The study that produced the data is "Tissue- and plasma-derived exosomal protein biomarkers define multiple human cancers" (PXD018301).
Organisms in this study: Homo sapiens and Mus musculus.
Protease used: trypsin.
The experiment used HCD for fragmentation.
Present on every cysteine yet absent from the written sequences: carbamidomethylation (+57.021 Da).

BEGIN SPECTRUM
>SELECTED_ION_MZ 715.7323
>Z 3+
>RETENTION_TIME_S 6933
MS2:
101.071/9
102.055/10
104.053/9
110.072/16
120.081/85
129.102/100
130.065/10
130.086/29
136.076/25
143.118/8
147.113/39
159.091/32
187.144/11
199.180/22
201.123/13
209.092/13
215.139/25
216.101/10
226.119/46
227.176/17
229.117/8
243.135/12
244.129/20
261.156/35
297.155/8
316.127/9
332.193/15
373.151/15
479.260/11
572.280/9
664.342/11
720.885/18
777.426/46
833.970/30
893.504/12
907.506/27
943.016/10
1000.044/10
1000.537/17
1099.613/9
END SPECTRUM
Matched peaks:
m/z 129.102: y1-H2O
m/z 120.081: imm. F
m/z 777.426: b13 2+
m/z 147.113: y1
m/z 261.156: y2
m/z 833.970: b14 2+
m/z 130.086: y1-NH3
m/z 907.506: b15 2+
m/z 199.180: a2
m/z 244.129: y2-NH3
m/z 720.885: b12 2+
m/z 227.176: b2
m/z 332.193: y3
m/z 479.260: y4
m/z 664.342: b11 2+
m/z 943.016: b16 2+
m/z 102.055: imm. E
m/z 1000.044: b17 2+
m/z 572.280: b9 2+
m/z 104.053: imm. M
Putative peptide: IINDREMRDAIILIFANK
Confidence in the match: firm, 99%
Formula: C95H161N27O27S
Theoretical neutral mass: 2144.1776 Da
Bonds covered: 9 of 17
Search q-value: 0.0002
Protein: ADP-ribosylation factor 6 (ARF6, P62330)
Protein positions: 106-123
Species: Homo sapiens
Measured neutral mass: 2144.175 Da